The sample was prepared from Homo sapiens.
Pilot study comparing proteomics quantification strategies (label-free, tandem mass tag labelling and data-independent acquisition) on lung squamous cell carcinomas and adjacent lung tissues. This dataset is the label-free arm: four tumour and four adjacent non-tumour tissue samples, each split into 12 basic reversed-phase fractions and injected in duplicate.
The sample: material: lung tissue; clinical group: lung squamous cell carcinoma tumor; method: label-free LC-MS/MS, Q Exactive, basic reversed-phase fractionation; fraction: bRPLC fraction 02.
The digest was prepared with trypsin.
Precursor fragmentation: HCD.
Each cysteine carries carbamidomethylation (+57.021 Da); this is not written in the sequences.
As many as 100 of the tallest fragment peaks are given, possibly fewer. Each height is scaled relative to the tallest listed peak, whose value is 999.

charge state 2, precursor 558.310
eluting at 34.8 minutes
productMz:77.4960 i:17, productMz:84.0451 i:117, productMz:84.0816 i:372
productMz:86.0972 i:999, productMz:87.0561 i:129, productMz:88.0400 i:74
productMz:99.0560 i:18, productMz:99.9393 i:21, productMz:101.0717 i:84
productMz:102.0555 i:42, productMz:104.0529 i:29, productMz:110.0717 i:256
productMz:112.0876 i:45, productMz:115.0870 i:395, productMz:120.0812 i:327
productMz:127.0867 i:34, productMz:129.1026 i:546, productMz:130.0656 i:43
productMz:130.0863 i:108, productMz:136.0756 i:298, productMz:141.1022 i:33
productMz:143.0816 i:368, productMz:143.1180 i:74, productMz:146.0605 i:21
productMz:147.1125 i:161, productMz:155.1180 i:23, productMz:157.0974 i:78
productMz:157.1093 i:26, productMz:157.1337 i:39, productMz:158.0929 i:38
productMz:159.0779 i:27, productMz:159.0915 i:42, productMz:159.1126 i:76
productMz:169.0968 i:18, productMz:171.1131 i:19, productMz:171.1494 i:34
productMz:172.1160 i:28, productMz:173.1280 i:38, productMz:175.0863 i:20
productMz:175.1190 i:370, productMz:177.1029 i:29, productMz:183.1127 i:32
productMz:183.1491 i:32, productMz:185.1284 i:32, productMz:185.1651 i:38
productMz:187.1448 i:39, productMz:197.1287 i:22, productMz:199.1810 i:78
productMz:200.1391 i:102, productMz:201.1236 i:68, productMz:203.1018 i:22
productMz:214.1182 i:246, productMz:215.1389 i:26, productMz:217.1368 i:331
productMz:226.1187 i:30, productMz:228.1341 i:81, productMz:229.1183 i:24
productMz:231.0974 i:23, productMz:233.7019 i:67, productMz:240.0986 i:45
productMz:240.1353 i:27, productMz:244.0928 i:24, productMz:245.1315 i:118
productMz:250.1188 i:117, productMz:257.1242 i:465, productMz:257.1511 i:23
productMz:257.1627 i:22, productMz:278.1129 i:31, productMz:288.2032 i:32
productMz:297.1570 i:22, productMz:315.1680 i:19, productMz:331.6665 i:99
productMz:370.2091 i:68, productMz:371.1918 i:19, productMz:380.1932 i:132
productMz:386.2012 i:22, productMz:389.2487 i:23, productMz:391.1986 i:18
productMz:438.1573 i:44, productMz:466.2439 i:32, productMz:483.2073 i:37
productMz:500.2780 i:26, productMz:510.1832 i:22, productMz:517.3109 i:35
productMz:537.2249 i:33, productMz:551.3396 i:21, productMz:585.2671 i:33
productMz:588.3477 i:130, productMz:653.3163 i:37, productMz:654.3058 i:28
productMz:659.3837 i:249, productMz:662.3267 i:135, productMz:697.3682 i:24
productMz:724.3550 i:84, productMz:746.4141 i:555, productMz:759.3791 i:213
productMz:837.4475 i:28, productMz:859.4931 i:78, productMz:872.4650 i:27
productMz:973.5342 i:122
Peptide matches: {"[Carbamyl]-VNLSAAQTLR": "99%"}
Mods: carbamylation on the N-terminus
Molecular formula: C46H82N16O16
Theoretical neutral mass: 1114.6095 Da
Matched intensity: 44%
Bond coverage: 9 of 9
Source protein: Programmed cell death protein 10 (PDCD10, Q9BUL8)
Position in protein: 36-45
Species: Homo sapiens
Observed mass: 1114.605 Da
Residues whose order the peaks leave open: none
Fragment annotation: immonium Q-NH3 = 84.0451 | immonium L/I = 86.0972 | immonium N = 87.0561 | immonium Q = 101.0717 | immonium R-NH3 = 112.0876 | a1 = 115.0870 | b1 = 143.0816 | y1-H2O = 157.1093 | y1-NH3 = 158.0929 | y1 = 175.1190 | b2-NH3 = 240.0986 | b2 = 257.1242 | y2 = 288.2032 | int. NLS-H2O = 297.1570 | int. NLS = 315.1680 | b3 = 370.2091 | int. NLSA = 386.2012 | y3 = 389.2487 | y4-NH3 = 500.2780 | y4 = 517.3109 | y5 = 588.3477 | y6 = 659.3837 | y7 = 746.4141 | y8 = 859.4931 | y9 = 973.5342